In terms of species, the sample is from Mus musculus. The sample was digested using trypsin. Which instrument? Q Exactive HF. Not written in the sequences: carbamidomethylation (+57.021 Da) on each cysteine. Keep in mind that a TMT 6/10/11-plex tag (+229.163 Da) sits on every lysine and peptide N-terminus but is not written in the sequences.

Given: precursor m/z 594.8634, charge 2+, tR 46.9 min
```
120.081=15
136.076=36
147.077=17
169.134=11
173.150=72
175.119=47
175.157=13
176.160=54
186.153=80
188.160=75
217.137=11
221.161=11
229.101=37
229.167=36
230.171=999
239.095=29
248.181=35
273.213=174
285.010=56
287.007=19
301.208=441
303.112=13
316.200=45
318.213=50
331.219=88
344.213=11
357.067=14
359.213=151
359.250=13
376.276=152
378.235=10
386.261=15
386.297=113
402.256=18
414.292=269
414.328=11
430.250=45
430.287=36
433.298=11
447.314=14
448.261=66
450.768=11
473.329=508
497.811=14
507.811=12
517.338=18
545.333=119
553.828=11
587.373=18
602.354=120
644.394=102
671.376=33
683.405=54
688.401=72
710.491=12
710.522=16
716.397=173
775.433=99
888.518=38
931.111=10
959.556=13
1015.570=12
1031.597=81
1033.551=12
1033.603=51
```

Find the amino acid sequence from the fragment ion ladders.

Precursor neutral mass is 1187.712 Da (m/z 594.8634, charge state 2+).

Starting from water plus a proton (19.018), the y series reads from the C-terminus:
y1 376.276: +357.258 = K(+229.16)
y2 473.329: +97.053 = P
y3 587.373: +114.044 = N
y4 644.394: +57.021 = G
y5 775.433: +131.039 = M
y6 888.518: +113.085 = L/I
Interval from the last y ion to the full peptide (MH+): 300.20 = A with the terminal +229.16

From the N-terminus, the b series, with one proton (1.007) as its origin:
b1 301.208: +300.201 = A with the terminal +229.16
b2 414.292: +113.084 = L/I
b3 545.333: +131.041 = M
b4 602.354: +57.021 = G
b5 716.397: +114.043 = N
Last b ion to whole peptide (MH+, less water): 454.31 = a gap consistent with K(+229.16) + P

With a calculated mass of 1187.710 Da, AIMGNPK is the matched peptide. These steps cannot tell L from I.

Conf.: confident
Identified fragments: 230.171 intact tag | 273.213 a1 | 301.208 b1 | 303.112 MGN internal | 359.250 y1-NH3 | 376.276 y1 | 386.297 a2 | 414.292 b2 | 473.329 y2 | 517.338 a3 | 545.333 b3 | 587.373 y3 | 602.354 b4 | 644.394 y4 | 688.401 a5 | 716.397 b5 | 775.433 y5 | 888.518 y6